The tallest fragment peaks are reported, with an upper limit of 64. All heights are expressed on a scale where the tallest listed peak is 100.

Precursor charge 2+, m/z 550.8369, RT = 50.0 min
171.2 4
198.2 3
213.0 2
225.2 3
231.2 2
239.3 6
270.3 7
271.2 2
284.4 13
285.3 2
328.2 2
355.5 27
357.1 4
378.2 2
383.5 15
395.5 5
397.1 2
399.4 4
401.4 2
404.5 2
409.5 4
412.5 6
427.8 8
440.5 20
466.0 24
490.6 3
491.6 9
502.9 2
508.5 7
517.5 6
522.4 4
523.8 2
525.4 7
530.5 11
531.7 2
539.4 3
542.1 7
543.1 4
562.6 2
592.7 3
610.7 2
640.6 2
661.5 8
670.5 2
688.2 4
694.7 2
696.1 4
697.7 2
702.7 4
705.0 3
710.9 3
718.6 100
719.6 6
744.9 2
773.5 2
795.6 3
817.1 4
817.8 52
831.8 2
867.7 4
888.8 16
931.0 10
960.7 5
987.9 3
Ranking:
#1 IGIVGLGSIGSK (99%)
Formula: C49H89N13O15
Monoisotopic mass: 1099.6601 Da
Precursor mass error: -0.8 ppm
Intensity explained: 65%
Backbone bonds with an ion: 8 of 11
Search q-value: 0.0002
Observed mass: 1099.659 Da
Order not shown by the fragments: L6-G7, I9-G10, S11-K12
Annotated peaks:
y4	404.5
y5	491.6
y7	661.5
y8	718.6
y9	817.8
y10	931.0
y10++	466.0
y11	987.9
b3	284.4
b4	383.5
b5	440.5
b7	610.7
b8	697.7
b10	867.7
y6-H2O	530.5
b7-H2O	592.7
a4	355.5
a5	412.5
y6-H2O isotope	531.7
y8 isotope	719.6

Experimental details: Sample source (organism): Arabidopsis thaliana. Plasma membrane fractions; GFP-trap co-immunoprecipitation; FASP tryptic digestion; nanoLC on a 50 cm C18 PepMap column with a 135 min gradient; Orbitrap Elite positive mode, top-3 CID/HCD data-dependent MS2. Recorded for this sample: material: plasma membrane fraction, GFP-trap co-immunoprecipitate. The proteins had been digested by trypsin. Instrument used: LTQ Orbitrap Elite. Fragmentation used: CID. Fragments were measured at unit resolution, so match them within 0.5 m/z.